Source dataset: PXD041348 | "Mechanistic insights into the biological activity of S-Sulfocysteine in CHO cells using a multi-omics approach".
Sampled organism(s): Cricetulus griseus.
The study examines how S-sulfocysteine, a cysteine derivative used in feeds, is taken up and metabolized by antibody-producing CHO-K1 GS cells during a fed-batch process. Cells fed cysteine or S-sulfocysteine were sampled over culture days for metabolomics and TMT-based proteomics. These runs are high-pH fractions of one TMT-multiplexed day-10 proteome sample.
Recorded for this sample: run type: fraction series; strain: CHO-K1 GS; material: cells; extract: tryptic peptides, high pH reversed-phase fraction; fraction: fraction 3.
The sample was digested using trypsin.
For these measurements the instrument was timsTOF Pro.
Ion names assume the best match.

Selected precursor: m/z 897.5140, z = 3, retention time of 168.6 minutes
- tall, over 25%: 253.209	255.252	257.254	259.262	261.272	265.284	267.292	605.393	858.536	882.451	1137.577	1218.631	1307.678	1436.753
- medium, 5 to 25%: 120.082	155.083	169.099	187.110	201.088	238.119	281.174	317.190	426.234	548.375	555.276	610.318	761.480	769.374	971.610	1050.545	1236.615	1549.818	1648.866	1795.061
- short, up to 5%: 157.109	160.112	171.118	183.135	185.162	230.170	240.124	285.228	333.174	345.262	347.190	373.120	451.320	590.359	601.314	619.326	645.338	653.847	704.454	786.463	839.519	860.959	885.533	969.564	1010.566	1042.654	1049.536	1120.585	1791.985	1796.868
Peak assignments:
ion	m/z
y1 +K[+304.2071]	451.320
y2 +P	548.375
y3 +G	605.393
y4 +V	704.454
y5 +G	761.480
y6 +P	858.536
y7 +L	971.610
y8 +A	1042.654
b4	769.374
b5 +I	882.451
b7 +PA	1050.545
b8 +S	1137.577
b10 +VA	1307.678
b12 +EL	1549.818
b13 +V	1648.866
y18-NH3 2+	1010.566
b9-H2O	1218.631
internal PG	155.083
internal AE	201.088
internal PASVA	426.234
internal PASVAE	555.276
Likeliest peptide: [+304.2071]-YEGDIPASVAELVALPGVGPK[+304.2071] (confident)
Theoretical neutral mass: 2689.5188 Da
Mass error: +0.5 ppm
Share of listed intensity explained: 46%